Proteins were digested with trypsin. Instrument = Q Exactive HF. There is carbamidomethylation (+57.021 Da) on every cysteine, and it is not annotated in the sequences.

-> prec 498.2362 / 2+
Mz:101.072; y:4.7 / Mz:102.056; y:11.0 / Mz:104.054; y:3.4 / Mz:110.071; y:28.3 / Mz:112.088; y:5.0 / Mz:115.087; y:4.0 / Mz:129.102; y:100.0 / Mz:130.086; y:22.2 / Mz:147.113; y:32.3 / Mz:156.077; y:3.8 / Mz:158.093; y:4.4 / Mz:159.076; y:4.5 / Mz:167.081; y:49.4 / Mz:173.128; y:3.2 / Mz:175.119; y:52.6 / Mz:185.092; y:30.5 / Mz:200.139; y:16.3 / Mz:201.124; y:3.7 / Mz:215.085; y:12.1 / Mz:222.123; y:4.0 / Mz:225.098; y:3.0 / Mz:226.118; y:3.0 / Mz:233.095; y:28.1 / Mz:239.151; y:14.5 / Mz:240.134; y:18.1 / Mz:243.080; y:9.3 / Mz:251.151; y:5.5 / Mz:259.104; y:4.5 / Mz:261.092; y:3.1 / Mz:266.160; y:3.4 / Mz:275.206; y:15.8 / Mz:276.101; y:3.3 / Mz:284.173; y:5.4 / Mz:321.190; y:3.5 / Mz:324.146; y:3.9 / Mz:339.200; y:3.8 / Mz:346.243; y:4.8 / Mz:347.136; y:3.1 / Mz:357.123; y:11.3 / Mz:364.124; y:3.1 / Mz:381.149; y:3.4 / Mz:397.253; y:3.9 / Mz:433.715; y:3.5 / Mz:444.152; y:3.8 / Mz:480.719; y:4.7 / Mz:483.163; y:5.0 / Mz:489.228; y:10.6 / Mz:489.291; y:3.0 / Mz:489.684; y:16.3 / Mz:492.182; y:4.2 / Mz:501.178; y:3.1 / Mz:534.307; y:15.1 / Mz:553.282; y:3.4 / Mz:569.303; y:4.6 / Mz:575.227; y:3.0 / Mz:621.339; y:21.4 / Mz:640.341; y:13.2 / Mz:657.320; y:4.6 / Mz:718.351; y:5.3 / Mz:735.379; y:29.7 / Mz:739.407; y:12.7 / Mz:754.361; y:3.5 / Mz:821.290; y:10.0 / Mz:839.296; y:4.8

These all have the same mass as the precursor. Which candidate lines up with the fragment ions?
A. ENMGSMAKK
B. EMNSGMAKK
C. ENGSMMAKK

The answer is EMNSGMAKK, option B.

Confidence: very strong
Labelled peaks: 147.113 [y1 +K], 275.206 [y2 +K], 346.243 [y3 +A], 239.151 [y4^2+ +M], 534.307 [y5 +G], 621.339 [y6 +S], 735.379 [y7 +N], 433.715 [y8^2+ +M], 261.092 [b2 +EM], 129.102 [y1-H2O], 130.086 [y1-NH3], 718.351 [y7-NH3], 243.080 [b2-H2O], 357.123 [b3-H2O], 444.152 [b4-H2O], 501.178 [b5-H2O], 102.056 [a1], 233.095 [a2], 347.136 [a3], 489.228 [p-H2O^2+], 259.104 [int. NSG], 276.101 [int. SGM], 104.054 [imm M]
Likely also present: QKVAGDLHK (2+), giving 284.173 [y2], 397.253 [y3], 569.303 [y5], 640.341 [y6], 739.407 [y7]